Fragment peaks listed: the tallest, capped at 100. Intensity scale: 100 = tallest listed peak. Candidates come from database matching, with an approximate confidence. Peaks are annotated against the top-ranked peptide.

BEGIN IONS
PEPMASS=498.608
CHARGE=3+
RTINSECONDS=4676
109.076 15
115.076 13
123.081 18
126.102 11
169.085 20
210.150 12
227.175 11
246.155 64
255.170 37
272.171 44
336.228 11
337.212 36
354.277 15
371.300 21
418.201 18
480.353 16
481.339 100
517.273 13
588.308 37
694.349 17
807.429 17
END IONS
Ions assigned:
- y2+, 246.155
- y4+, 418.201
- y5+, 517.273
- y6+, 588.308
- b6+, 694.349
- b7+, 807.429
Ranking:
1) LQLHSDLVAVGDAR (good, 90%)
Modifications: none
Formula: C64H108N20O21
Calculated monoisotopic mass: 1492.7998 Da
Backbone bonds with an ion: 6 of 13
Protein match: pullulanase (CHLRE_11g476650v5, A0A2K3D8D2)
Residues: 1079-1092
Organism: Chlamydomonas reinhardtii
Stretches of unproven order: L1-D6, G11-D12, A13-R14

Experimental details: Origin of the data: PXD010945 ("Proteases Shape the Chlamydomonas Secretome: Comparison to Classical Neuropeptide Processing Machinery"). The sample is from Chlamydomonas reinhardtii. Sample details: material: soluble secretome of mating gametes; extract: SDS-PAGE gel slice, tryptic digest. Digestion was done with trypsin. MS used: Orbitrap Fusion.